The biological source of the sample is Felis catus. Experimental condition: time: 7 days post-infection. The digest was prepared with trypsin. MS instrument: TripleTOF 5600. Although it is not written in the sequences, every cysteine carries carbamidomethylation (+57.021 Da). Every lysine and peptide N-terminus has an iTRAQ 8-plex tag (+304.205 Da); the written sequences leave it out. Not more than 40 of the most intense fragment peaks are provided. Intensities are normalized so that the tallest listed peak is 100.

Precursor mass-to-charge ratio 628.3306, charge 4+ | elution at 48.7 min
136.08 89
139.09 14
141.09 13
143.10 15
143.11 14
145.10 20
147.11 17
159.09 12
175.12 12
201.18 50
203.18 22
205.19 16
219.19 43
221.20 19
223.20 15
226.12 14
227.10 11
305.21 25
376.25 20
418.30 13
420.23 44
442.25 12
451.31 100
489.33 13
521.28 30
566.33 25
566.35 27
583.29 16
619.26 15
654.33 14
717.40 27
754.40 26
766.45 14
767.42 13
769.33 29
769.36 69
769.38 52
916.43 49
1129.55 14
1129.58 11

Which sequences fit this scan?
DYADFVNLSTNLVGMDK
Assignment confidence: confident

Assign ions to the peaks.
136.08 [imm(Y)] | 305.21 [intact tag] | 420.23 [b1] | 451.31 [y1] | 566.35 [y2] | 583.29 [b2] | 654.33 [b3] | 754.40 [y4] | 769.36 [b4] | 916.43 [b5] | 1129.55 [b7]

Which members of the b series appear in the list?
b1, b2, b3, b4, b5 and b7.

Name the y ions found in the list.
y1, y2 and y4.